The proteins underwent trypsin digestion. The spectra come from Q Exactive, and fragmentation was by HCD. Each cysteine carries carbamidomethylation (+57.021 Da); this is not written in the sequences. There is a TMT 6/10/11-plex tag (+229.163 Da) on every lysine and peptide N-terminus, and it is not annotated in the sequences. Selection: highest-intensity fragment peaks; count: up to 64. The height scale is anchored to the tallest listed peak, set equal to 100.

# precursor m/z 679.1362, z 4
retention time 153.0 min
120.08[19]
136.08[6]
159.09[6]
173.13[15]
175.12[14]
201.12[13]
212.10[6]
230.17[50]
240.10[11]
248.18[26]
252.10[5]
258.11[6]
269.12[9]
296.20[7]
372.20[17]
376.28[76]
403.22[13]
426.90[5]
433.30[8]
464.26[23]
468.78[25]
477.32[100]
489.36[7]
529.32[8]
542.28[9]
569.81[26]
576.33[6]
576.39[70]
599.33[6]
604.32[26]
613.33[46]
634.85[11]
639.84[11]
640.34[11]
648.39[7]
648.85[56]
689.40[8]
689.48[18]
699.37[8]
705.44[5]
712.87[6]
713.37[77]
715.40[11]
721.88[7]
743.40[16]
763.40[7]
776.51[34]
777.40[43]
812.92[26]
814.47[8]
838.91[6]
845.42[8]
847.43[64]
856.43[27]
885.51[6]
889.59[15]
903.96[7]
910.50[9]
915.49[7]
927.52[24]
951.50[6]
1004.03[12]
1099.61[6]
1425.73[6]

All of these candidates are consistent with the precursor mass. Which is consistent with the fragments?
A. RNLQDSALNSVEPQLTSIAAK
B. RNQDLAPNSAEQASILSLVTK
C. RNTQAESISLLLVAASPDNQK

B, sequence RNQDLAPNSAEQASILSLVTK. The number of matched b and y ions is 1 for A, 18 for B and 1 for C.

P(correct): 0.99
Annotation: y1 at 376.28; y2 at 477.32; y3 at 576.39; y4 at 689.48; y5 at 776.51; y6 at 889.59; b4 at 743.40; b4++ at 372.20; b6 at 927.52; b6++ at 464.26; b8++ at 569.81; b9++ at 613.33; b10++ at 648.85; b11 at 1425.73; b11++ at 713.37; b12++ at 777.40; b13++ at 812.92; b14++ at 856.43; b6-NH3 at 910.50; b9-H2O++ at 604.32; b10-H2O++ at 639.84; b10-NH3++ at 640.34; b14-H2O++ at 847.43; b15-H2O++ at 903.96; b17-H2O++ at 1004.03; int(SI-CO) at 173.13; int(SI) at 201.12; int(PN) at 212.10; int(EQ-H2O) at 240.10; int(EQ) at 258.11; cleaved tag at 230.17